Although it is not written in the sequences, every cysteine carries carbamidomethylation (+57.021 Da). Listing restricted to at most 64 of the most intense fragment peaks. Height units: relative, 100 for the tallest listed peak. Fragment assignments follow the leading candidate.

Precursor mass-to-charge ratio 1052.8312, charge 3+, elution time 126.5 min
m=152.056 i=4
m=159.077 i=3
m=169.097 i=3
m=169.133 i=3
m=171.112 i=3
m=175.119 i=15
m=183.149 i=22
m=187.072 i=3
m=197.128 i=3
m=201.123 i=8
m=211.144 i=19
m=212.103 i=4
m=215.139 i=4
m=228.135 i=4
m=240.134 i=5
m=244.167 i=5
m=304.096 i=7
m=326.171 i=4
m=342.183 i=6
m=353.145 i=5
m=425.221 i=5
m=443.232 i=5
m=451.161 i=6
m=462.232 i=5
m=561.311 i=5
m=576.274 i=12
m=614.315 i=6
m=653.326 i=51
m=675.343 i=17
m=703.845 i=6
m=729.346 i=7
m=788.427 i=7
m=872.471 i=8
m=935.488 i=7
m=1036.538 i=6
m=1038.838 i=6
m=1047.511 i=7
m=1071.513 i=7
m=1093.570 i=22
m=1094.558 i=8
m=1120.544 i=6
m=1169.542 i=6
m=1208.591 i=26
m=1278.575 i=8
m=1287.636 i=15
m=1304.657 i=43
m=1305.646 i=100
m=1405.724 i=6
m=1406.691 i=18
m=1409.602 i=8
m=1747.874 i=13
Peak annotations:
175.119 → y1 +R
462.232 → y4 +GTE
576.274 → y5 +N
675.343 → y6 +V
788.427 → y7 +I
935.488 → y8 +F
1036.538 → y9 +T
1093.570 → y10 +G
1208.591 → y11 +N[+0.9840]
1305.646 → y12 +P
653.326 → y12 2+
1406.691 → y13 +T
703.845 → y13 2+
1747.874 → y16 +PLM
614.315 → b5
729.346 → b6 +D
1278.575 → b11
1409.602 → b12 +M
1287.636 → y12-H2O
201.123 → a2
159.077 → internal-GT
183.149 → internal-PL-CO
211.144 → internal-PL
304.096 → internal-MGD
342.183 → internal-MPL
443.232 → internal-PLMT
Rank 1: DIKEQDVFMGDMPLMTPN[+0.9840]GTFIVNGTER
Assignment confidence: 0.98
Precursor error: +3.3 ppm
Share of listed intensity explained: 72%
Backbone bonds with an ion: 15 of 27
From protein: DNA-directed RNA polymerase subunit beta (rpoB, Q5LMQ5)
Protein positions: 122-149
Stretches of unproven order: D1-Q5, V7-D11, P13-M15, G25-E27

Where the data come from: Species listed for the study: Alteromonas macleodii and Ruegeria pomeroyi DSS-3. Experimental condition: strain: DSS-3; material: cells; medium: acetate. enzyme=trypsin. Instrument for these spectra: Orbitrap Fusion.